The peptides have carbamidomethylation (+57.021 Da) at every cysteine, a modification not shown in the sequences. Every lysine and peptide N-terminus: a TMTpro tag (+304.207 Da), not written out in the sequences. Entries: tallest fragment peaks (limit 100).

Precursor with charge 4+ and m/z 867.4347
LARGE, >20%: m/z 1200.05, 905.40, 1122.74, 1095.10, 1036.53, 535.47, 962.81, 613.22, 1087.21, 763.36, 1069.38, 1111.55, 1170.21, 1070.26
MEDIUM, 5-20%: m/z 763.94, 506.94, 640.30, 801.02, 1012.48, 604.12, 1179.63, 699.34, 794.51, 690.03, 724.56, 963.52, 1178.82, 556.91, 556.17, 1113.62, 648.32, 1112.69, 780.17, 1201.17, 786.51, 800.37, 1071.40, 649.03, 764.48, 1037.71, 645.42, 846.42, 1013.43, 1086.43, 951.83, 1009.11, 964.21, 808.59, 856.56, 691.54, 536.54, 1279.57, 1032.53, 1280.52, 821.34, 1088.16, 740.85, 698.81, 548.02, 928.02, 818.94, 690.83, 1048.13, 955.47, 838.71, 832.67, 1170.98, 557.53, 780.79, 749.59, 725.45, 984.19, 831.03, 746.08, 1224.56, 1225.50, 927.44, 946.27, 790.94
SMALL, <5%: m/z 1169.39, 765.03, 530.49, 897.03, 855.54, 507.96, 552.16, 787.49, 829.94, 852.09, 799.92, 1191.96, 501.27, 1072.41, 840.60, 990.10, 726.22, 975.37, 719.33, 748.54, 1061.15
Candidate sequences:
1. VCEDFGVIATFDPKPIPGNWNGAGCH [99%]
PTMs: only the fixed ones
Formula: C143[13C]14H234N36[15N]4O44S2
Theoretical neutral mass: 3465.7095 Da
Mass error: +0.1 ppm
Matched intensity: 33%
Backbone bonds with an ion: 11 of 25
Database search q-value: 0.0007
Termini: one end was not made by the enzyme
Assignments: y5+ 501.27 | y10+ 1069.38 | y10++ 535.47 | y12+ 1279.57 | y12++ 640.30 | y13++ 856.56 | y14++ 905.40 | y15++ 962.81 | y17++ 1086.43 | y19++ 1178.82 | b5+ 955.47 | b6+ 1012.48 | b7+ 1111.55 | b8+ 1224.56 | b16++ 1200.05 | b6+ iso1 1013.43 | y10+ iso1 1070.26 | b7+ iso1 1112.69 | y12+ iso1 1280.52

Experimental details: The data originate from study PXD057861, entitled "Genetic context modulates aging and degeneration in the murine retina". The biological material was derived from Mus musculus. Sample details: material: retina; mixed conditions: nine mouse strains at 4, 12 and 18 months, both sexes, plus pooled carrier channel. Proteins were digested with trypsin. Precursors were fragmented using CID; instrument: Orbitrap Eclipse. Fragments were measured at unit resolution, so match them within 0.5 m/z.